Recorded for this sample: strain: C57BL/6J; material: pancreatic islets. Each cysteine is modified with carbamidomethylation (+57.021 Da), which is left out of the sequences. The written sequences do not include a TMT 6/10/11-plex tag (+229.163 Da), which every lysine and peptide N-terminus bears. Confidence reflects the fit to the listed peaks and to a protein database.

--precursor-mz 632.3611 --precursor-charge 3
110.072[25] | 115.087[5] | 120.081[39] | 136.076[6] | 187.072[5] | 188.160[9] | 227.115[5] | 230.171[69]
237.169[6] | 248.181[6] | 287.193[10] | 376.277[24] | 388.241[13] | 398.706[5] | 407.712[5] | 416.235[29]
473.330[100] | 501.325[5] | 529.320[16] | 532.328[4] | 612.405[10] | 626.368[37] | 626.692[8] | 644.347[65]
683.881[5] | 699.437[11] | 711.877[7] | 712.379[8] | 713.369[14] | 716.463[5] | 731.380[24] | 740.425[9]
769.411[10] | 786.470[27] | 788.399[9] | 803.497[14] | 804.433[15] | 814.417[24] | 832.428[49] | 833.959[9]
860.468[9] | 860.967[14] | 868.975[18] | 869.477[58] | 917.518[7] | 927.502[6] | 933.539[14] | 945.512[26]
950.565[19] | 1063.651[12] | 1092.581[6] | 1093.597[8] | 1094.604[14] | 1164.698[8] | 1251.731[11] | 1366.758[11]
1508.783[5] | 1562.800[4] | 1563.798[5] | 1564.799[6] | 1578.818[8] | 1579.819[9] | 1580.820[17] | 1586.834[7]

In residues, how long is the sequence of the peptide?
Residues: 13.

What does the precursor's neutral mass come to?
1894.061 Da, the result of (m/z minus 1.00728) times 3.

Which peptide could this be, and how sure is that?
GELN[Deamidated]STLFSSRPK (99%)

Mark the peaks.
120.081 = immonium F | 230.171 = cleaved tag | 237.169 = y2^2 | 287.193 = b1 | 376.277 = y1 | 388.241 = a2 | 416.235 = b2 | 473.330 = y2 | 501.325 = a3 | 529.320 = b3 | 532.328 = y7^2 | 612.405 = y3-NH3 | 626.368 = y9^2 | 626.692 = precursor-NH3^3 | 644.347 = b4 | 683.881 = y10^2 | 699.437 = y4-NH3 | 711.877 = b11^2 | 712.379 = b11^2 M+1 | 713.369 = b5-H2O | 716.463 = y4 | 731.380 = b5 | 740.425 = y11^2 | 786.470 = y5-NH3 | 803.497 = y5 | 804.433 = a6 | 814.417 = b6-H2O | 832.428 = b6 | 917.518 = a7 | 927.502 = b7-H2O | 933.539 = y6-NH3 | 945.512 = b7 | 950.565 = y6 | 1063.651 = y7 | 1092.581 = b8 | 1093.597 = b8 M+1 | 1164.698 = y8 | 1251.731 = y9 | 1366.758 = y10

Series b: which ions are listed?
b1, b2, b3, b4, b5, b6, b7, b8 and b11.

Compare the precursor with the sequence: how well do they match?
The error is +2.6 ppm relative to the theoretical m/z of 632.3595.

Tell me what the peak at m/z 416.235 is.
The peak at m/z 416.235 is assigned to b2, which represents the first 2 residues (GE), charge 1+.

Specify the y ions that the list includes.
y1, y2, y4, y5, y6, y7, y8, y9, y10 and y11.